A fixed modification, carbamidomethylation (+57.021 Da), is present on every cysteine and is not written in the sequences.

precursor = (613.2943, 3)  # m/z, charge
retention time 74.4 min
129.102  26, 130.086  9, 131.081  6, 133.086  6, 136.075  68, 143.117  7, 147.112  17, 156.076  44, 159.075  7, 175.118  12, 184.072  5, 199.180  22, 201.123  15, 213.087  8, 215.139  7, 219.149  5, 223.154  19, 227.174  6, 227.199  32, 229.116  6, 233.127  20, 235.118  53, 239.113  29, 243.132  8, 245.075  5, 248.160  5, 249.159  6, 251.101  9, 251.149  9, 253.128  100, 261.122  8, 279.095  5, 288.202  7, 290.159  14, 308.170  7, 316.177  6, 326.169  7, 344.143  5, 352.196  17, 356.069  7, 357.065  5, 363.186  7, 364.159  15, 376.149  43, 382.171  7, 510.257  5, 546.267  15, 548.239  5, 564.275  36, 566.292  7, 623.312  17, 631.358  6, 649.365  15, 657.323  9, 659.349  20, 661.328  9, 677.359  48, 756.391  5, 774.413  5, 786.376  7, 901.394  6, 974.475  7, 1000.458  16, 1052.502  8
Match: HTLPDLPYDYGALEPH (99%)
Elemental formula: C85H120N20O26
Calculated monoisotopic mass: 1836.8683 Da
Bonds covered: 12 of 15
Measured neutral mass: 1836.861 Da
Order not fixed by the main ion series: H1-T2, P4-D5, A12-L13
Interpreted peaks:
  156.076 y(1)
  253.128 y(2)
  382.171 y(3)
  566.292 y(5)
  623.312 y(6)
  786.376 y(7)
  901.394 y(8)
  239.113 b(2)
  352.196 b(3)
  564.275 b(5)
  677.359 b(6)
  774.413 b(7)
  1052.502 b(9)
  235.118 y(2)-H2O
  364.159 y(3)-H2O
  546.267 b(5)-H2O
  659.349 b(6)-H2O
  649.365 a(6)
  201.123 internal-DL-CO
  213.087 internal-PD
  215.139 internal-TL
  229.116 internal-DL
  233.127 internal-PY-CO
  243.132 internal-LE
  251.101 internal-YD-CO
  261.122 internal-PY
  279.095 internal-YD
  326.169 internal-LPD
  376.149 internal-PYD
  136.075 imm. Y

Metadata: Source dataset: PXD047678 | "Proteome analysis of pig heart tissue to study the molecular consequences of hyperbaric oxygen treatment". The sample under study is from Sus scrofa domesticus. Sample conditions: material: heart tissue (left ventricle); treatment: control (normobaric ventilation); extract: Triton X-100 insoluble pellet (myofilaments). For digestion, trypsin was used. Note that the data were acquired on Q Exactive with HCD fragmentation.